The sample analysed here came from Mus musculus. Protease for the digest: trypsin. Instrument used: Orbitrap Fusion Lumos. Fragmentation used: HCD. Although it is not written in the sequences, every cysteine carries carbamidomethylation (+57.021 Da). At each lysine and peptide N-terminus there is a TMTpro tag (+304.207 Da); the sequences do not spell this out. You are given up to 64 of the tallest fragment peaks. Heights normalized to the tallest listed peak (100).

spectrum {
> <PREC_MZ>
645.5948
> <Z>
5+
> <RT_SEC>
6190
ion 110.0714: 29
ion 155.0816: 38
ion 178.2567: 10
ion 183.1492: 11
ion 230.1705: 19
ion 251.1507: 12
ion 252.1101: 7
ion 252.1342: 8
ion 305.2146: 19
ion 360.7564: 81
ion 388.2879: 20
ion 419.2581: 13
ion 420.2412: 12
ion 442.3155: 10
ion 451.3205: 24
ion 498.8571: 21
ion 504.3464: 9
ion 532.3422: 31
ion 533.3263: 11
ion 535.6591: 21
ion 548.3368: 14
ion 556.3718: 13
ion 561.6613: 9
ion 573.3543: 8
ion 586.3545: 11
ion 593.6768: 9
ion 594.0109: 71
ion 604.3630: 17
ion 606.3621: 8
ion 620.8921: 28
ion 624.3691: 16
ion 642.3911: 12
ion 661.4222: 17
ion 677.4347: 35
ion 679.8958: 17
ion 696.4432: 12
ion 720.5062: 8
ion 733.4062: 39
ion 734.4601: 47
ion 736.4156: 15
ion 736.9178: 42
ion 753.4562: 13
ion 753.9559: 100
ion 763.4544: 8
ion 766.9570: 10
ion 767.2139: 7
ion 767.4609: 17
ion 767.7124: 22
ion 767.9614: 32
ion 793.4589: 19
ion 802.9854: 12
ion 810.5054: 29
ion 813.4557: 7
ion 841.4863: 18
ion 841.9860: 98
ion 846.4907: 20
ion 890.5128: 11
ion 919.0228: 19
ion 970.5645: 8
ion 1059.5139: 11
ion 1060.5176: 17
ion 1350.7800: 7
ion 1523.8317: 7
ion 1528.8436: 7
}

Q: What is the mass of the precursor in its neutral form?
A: Multiplying (m/z − 1.00728) by 5 gives a neutral mass of 3222.938 Da.

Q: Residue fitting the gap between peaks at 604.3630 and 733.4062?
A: The residue mass of glutamate (E) is 129.0426, which matches the gap of 129.0432.

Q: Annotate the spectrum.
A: 451.3205 -> y1 +K, 442.3155 -> y2^2 +K, 498.8571 -> y3^2 +I, 556.3718 -> y4^2 +D, 620.8921 -> y5^2 +E, 677.4347 -> y6^2 +L, 734.4601 -> y7^2 +N, 802.9854 -> y8^2 +H, 535.6591 -> y8^3, 573.3543 -> y9^3 +I, 420.2412 -> b1 +D, 533.3263 -> b2 +I, 604.3630 -> b3 +A, 733.4062 -> b4 +E, 846.4907 -> b5 +I, 696.4432 -> b7^2 +IK, 753.9559 -> b8^2 +D, 810.5054 -> b9^2 +I, 586.3545 -> b10^3 +H, 624.3691 -> b11^3 +N, 661.4222 -> IKD internal, 110.0714 -> imm H, 305.2146 -> intact tag

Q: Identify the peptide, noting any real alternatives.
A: DIAEIIKDIHNLEDIKK
Certainty: 99%

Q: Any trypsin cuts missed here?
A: Missed sites: 2, after K7 and K16.

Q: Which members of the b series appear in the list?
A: b1, b2, b3, b4, b5, b7, b8, b9, b10 and b11.